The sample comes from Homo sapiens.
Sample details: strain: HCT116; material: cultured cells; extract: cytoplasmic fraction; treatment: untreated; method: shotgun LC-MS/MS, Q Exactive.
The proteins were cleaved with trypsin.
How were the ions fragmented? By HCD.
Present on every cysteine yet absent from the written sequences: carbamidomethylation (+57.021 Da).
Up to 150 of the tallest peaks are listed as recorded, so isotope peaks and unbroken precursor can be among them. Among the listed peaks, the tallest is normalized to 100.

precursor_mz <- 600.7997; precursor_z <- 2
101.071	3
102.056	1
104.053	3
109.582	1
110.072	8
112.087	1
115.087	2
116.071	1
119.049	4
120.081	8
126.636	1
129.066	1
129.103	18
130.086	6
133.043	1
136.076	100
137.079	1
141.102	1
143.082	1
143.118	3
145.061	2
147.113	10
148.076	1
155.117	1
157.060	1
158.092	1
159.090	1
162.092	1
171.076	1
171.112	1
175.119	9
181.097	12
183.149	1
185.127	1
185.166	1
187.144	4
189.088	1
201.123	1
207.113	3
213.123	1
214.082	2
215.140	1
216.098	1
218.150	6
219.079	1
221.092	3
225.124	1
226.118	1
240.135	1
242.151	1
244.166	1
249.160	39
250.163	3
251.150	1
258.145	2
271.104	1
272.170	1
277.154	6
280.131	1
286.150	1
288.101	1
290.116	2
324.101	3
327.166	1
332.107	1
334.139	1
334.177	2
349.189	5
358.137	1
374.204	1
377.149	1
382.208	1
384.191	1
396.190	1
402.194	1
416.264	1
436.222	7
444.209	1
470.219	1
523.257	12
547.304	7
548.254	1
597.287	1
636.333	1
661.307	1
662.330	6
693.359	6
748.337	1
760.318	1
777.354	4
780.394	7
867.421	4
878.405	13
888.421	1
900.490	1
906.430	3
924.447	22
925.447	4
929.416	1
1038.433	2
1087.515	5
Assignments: 147.113 is y1; 218.150 is y2; 349.189 is y3; 436.222 is y4; 523.257 is y5; 636.333 is y6; 693.359 is y7; 780.394 is y8; 867.421 is y9; 924.447 is y10; 1087.515 is y11; 277.154 is b2; 334.177 is b3; 129.103 is y1-H2O; 130.086 is y1-NH3; 201.123 is y2-NH3; 906.430 is y10-H2O; 249.160 is a2; 143.118 is int. GI-CO; 145.061 is int. GS; 171.112 is int. GI; 219.079 is int. SM; 221.092 is int. YG; 240.135 is int. SGI-H2O; 258.145 is int. SGI; 290.116 is int. SMA; 377.149 is int. SSMA; 104.053 is Imm-M; 136.076 is Imm-Y; 137.079 is Imm-Y isotope; 250.163 is a2 isotope; 925.447 is y10 isotope
Assignment: LYGSSGISSMAK
ID confidence: 99%
Not ruled out: none
Chemical formula: C51H85N13O18S
Monoisotopic mass: 1199.5856 Da
Mass error: -0.6 ppm
Explained intensity: 67%
Protein: Protocadherin Fat 1 (FAT1, Q14517)
Position in protein: 231-242
Protein's organism: Homo sapiens
Observed mass: 1199.585 Da
Order not fixed by the main ion series: none